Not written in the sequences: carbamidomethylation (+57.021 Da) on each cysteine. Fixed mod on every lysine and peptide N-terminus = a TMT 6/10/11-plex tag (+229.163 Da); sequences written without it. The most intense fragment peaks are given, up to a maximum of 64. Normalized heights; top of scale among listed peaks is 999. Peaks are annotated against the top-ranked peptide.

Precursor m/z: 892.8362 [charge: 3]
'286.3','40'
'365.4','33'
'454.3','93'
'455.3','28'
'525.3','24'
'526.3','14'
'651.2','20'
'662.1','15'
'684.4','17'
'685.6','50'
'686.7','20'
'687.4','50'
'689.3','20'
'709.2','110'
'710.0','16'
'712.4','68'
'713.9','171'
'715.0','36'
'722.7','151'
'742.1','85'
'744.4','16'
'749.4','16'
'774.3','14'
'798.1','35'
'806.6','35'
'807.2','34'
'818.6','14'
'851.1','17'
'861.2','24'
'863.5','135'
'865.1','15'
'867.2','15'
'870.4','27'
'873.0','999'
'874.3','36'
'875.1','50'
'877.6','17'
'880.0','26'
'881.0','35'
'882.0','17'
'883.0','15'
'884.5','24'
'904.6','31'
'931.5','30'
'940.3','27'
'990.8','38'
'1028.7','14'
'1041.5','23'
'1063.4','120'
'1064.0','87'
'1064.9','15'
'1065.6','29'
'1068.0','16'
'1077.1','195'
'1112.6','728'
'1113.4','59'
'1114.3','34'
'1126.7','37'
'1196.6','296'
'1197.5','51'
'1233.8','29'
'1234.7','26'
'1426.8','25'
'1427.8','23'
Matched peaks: 286.3 is y3, 454.3 is y5, 455.3 is y5 13C, 525.3 is y6, 722.7 is b12++, 806.6 is b14++, 904.6 is b16++, 940.3 is b17++, 990.8 is b18++, 1065.6 is y12, 1112.6 is b21++, 1196.6 is b23++, 1233.8 is y14, 1234.7 is y14 13C, 1426.8 is b12-NH3, 1427.8 is b12-NH3 13C
Suggested sequence: EEPPRPVAPVAAPAPVATTAAPAPVA
Confidence: fairly confident
Competing matches: none
PTMs: only the fixed ones
Formula: C119[13C]4H199N30[15N]O35
Precursor mass error: +0.7 ppm
Matched intensity: 35%
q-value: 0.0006
Source protein: Single-stranded TG1-3 DNA-binding protein (PAPYR_3937, A0ABQ8UKZ5)
Location: 241-266
Precursor neutral mass: 2675.487 Da
Specificity: one end was not made by the enzyme
Stretches of unproven order: E1-A12, P13-A14, P15-V16, T19-A20, P22-A23, P24-A26

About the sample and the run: The origin of the sample is Paratrimastix pyriformis. Recorded for this sample: material: cells; tmt channels: differential centrifugation subcellular fractions (LOPIT). Digestion of the proteins employed trypsin. Mass spectrometer: Orbitrap Fusion. Fragmentation method: CID. Fragments were measured at unit resolution, so match them within 0.5 m/z.